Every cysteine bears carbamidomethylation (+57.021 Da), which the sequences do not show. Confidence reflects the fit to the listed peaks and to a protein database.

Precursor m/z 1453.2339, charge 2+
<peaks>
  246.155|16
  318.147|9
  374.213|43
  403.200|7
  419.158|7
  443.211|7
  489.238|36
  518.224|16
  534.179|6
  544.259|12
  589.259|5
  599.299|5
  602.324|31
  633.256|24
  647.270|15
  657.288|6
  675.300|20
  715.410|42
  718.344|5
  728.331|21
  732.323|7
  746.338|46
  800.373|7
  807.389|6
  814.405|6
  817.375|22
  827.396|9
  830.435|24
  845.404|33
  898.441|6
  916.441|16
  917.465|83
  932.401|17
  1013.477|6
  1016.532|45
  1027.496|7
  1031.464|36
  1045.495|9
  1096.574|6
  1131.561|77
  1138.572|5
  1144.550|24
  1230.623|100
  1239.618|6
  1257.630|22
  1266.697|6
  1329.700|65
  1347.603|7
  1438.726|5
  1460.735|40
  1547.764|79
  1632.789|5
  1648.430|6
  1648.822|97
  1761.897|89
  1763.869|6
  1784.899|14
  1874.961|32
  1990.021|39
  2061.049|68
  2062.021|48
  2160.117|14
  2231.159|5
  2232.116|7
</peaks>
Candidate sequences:
1. VLDDTMAVADILTSMVVDVSDLLDQAR: 0.99
Formula: C123H209N31O45S2
Precursor mass error: +2.5 ppm
Matched intensity: 83%
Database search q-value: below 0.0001
Protein's organism: Escherichia coli
Precursor neutral mass: 2904.453 Da
Fragment ions:
246.155  y2
374.213  y3
489.238  y4
602.324  y5
715.410  y6
830.435  y7
917.465  y8
1016.532  y9
1131.561  y10
1230.623  y11
1329.700  y12
1460.735  y13
1547.764  y14
1648.822  y15
1761.897  y16
1874.961  y17
1990.021  y18
2061.049  y19
2160.117  y20
2231.159  y21
443.211  b4
544.259  b5
675.300  b6
746.338  b7
845.404  b8
916.441  b9
1031.464  b10
1144.550  b11
1257.630  b12
657.288  b6-H2O
728.331  b7-H2O
827.396  b8-H2O
898.441  b9-H2O
1239.618  b12-H2O
718.344  a7
318.147  internal SMV
403.200  internal TMAV
419.158  internal DTMA

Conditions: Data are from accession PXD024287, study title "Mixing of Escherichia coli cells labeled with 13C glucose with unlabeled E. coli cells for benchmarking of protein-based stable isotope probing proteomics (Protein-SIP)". Taxon: Escherichia coli. Sample details: strain: K-12; material: cell pellet; medium: M9 minimal medium with glucose. Peptides were produced with trypsin as the protease. Recorded with HCD fragmentation (instrument: Q Exactive Plus).